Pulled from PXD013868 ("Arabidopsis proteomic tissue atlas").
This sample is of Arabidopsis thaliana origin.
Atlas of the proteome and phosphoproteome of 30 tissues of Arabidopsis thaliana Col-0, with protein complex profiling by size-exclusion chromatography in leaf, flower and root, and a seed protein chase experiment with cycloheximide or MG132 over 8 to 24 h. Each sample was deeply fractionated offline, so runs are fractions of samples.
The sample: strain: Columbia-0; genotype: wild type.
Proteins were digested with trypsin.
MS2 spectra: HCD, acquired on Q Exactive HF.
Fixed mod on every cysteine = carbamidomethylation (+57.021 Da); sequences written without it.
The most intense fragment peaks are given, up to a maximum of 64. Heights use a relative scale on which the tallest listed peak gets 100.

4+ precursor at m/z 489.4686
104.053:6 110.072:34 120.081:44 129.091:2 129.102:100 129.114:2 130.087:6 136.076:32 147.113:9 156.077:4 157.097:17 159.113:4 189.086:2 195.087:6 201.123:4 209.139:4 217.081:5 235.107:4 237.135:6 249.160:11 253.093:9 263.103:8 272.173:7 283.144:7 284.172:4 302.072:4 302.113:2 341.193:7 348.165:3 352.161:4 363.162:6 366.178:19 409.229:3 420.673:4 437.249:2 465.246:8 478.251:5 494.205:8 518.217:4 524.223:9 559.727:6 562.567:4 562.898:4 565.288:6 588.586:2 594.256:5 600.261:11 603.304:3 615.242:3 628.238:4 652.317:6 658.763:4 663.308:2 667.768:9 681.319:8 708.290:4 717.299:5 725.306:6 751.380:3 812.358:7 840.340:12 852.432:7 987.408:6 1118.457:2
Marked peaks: 147.113 is y1 | 284.172 is y2 | 341.193 is y3 | 478.251 is y4 | 565.288 is y5 | 283.144 is y5++ | 725.306 is y6 | 363.162 is y6++ | 840.340 is y7 | 420.673 is y7++ | 987.408 is y8 | 494.205 is y8++ | 1118.457 is y9 | 559.727 is y9++ | 667.768 is y11++ | 717.299 is y12++ | 524.223 is y13+++ | 562.567 is y14+++ | 600.261 is y15+++ | 157.097 is b2 | 130.087 is y1-NH3 | 708.290 is y6-NH3 | 615.242 is y10-H2O++ | 658.763 is y11-H2O++ | 129.102 is a2 | 189.086 is int(SE-CO) | 195.087 is int(HG) | 209.139 is int(HV-CO) | 217.081 is int(SE) | 235.107 is int(FD-CO) | 237.135 is int(HV) | 253.093 is int(DH) | 263.103 is int(FD) | 352.161 is int(DHV) | 366.178 is int(LDH) | 465.246 is int(VLDH) | 104.053 is imm. M | 110.072 is imm. H | 120.081 is imm. F | 562.898 is y14+++ M+1
Top hit: GVLDHVSEMFDCSHGHK
Posterior probability: 99%
Share of listed intensity explained: 76%; Bond coverage: 14 of 16; Protein: Heavy metal-associated isoprenylated plant protein 26 (HIPP26, Q9SZN7); Precursor neutral mass: 1953.845 Da; Order not shown by the fragments: G1-V2, S7-E8